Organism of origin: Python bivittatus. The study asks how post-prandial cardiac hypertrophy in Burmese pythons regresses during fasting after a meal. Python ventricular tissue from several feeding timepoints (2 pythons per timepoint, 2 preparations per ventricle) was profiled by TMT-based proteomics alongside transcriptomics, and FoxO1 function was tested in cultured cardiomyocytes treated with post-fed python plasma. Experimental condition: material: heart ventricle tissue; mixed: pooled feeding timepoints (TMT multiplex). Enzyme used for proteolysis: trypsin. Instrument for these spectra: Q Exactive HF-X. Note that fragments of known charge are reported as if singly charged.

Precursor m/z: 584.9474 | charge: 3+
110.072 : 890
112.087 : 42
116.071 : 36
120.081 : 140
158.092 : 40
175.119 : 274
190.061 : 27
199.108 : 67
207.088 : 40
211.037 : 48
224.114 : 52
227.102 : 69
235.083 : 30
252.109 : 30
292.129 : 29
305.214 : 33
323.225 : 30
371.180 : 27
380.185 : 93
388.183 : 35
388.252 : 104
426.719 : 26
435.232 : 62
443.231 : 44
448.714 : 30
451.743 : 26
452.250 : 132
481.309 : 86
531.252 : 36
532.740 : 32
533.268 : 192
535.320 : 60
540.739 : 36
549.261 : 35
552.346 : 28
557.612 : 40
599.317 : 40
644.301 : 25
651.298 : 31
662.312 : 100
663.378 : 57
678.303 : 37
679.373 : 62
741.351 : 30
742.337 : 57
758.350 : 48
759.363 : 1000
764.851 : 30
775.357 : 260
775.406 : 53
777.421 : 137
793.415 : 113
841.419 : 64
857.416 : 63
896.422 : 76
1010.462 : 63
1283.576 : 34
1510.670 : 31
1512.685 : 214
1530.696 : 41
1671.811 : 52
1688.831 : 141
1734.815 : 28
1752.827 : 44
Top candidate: unassigned
Measured neutral mass: 1751.820 Da